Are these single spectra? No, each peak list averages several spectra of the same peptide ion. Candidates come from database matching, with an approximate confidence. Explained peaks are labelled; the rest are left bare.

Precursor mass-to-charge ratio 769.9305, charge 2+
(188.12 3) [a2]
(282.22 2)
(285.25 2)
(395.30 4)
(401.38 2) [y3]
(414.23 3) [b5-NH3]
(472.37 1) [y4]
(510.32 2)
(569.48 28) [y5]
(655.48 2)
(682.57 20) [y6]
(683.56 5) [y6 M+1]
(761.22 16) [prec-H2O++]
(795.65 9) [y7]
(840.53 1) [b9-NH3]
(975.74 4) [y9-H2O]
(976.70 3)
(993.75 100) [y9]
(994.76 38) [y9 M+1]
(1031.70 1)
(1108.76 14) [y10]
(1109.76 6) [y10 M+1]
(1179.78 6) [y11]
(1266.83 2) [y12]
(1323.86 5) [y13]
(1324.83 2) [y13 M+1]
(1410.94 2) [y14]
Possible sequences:
1. QSGSADPTILPALIR - secure
Chemical formula: C67H115N19O22 | Calculated monoisotopic mass: 1537.8464 Da | Share of listed intensity explained: 94% | Backbone bonds with an ion: 11 of 14 | Stretches of unproven order: P7-T8, L13-R15

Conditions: The sample analysed here came from Zea mays. Peptides were fragmented with HCD. The fragment scans are low resolution (about ±0.5 m/z).